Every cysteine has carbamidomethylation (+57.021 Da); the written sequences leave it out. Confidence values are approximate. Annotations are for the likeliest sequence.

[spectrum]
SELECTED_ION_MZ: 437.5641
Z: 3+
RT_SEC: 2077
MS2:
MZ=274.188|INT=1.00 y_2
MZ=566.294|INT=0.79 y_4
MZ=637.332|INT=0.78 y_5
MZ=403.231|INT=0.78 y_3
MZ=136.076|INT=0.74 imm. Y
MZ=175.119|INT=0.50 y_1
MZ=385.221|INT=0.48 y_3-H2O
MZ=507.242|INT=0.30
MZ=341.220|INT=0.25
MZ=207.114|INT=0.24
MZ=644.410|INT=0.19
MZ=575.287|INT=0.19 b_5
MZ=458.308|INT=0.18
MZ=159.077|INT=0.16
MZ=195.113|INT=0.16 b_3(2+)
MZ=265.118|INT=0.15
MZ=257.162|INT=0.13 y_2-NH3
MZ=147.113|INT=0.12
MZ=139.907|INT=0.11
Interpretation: KM[Oxidation]IEGVAYEVR, very high, 99%
Mods: oxidation on M2
Elemental formula: C57H95N15O18S
Calculated monoisotopic mass: 1309.6700 Da
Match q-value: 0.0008
From protein: Myosin-binding protein C, slow-type (Mybpc1, A0A571BEN1)
Species: Mus musculus
Precursor neutral mass: 1309.670 Da

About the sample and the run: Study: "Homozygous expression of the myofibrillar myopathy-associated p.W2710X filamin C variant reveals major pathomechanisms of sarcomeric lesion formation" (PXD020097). Species sampled: Mus musculus. Recorded for this sample: material: soleus muscle fiber sarcoplasm, laser-microdissected; extract: tryptic digest. The peptides result from digestion with trypsin. Which instrument? Q Exactive.